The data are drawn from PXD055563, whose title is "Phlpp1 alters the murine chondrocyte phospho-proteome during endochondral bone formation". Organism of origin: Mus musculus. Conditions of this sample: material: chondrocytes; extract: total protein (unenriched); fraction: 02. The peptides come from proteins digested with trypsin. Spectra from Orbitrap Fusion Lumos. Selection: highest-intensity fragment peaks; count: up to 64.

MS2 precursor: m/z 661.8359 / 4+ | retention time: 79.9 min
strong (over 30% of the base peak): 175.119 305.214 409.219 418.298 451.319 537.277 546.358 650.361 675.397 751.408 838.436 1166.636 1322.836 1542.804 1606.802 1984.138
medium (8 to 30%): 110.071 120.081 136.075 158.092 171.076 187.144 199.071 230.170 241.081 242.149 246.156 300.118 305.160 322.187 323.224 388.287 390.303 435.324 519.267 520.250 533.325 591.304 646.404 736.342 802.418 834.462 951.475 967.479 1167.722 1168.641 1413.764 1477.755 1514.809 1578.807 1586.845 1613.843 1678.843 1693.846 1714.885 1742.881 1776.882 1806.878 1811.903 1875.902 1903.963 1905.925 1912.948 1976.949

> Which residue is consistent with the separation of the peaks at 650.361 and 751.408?
The distance between the peaks is 101.047, which fits the residue mass of threonine (T), 101.048.

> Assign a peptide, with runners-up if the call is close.
[+304.2071]-LQEEM[+15.9949]LQREEAESTLQSFR (confident, 99%)

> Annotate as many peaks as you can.
y1+ +R: 175.119
y2+ +F: 322.187
y3+ +S: 409.219
y4+ +Q: 537.277
y5+ +L: 650.361
y6+ +T: 751.408
y7+ +S: 838.436
y8+ +E: 967.479
y14+: 1693.846
b1+ +[+304.2071]-L: 418.298
b2+ +Q: 546.358
b3+ +E: 675.397
b5+ +EM[+15.9949]: 951.475
b9+: 1477.755
b10+ +E: 1606.802
b12+ +AE: 1806.878
y1-NH3+: 158.092
y2-NH3+: 305.160
y4-H2O+: 519.267
y4-NH3+: 520.250
y15-CH4SO+: 1776.882
y16-CH4SO+: 1905.925
b9-CH4SO+: 1413.764
b10-CH4SO+: 1542.804
b11-CH4SO+: 1613.843
b12-CH4SO+: 1742.881
b13-H2O+: 1875.902
b14-H2O+: 1976.949
a1+: 390.303
a10+: 1578.807
int(LQ): 242.149
immonium F: 120.081
whole tag: 305.214

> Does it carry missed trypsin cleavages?
1, on the C-terminal side of R8.